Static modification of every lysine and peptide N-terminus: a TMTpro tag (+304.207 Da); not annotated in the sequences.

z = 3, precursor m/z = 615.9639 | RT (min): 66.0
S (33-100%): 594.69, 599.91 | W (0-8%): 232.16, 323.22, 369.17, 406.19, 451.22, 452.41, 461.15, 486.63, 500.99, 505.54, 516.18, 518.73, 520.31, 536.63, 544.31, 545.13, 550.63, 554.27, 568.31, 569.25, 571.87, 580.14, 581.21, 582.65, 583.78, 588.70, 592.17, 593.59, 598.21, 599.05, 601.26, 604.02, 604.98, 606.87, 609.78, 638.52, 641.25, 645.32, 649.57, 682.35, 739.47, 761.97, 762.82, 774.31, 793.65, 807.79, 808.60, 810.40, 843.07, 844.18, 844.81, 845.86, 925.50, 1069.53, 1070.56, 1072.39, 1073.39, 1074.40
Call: TYLGADM(ox)EEFHGR - strong
Modifications: oxidation on M7
Monoisotopic mass: 1844.8688 Da
Share of listed intensity explained: 11%
Bonds covered: 6 of 12
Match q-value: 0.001
Observed mass: 1844.870 Da
Peak identities:
461.15	y7^2+
516.18	y4
518.73	y8^2+
569.25	b2
582.65	y10^2+
601.26	b8^2+
645.32	y5
682.35	b3
810.40	b5
925.50	b6

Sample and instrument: The sample under study is from Mus musculus. Sample conditions: strain: E14 embryonic stem cells, DPY30-mAID; material: cells; extract: immunoprecipitate; mixed conditions: vehicle (DMSO) 0 h and auxin 8 h; anti-RNA polymerase II and IgG control pull-downs. The protease here was trypsin. The peptide ions were fragmented by CID; the mass spectrometer was Orbitrap Fusion Lumos. Low-resolution MS/MS; allow 0.5 m/z on fragment masses.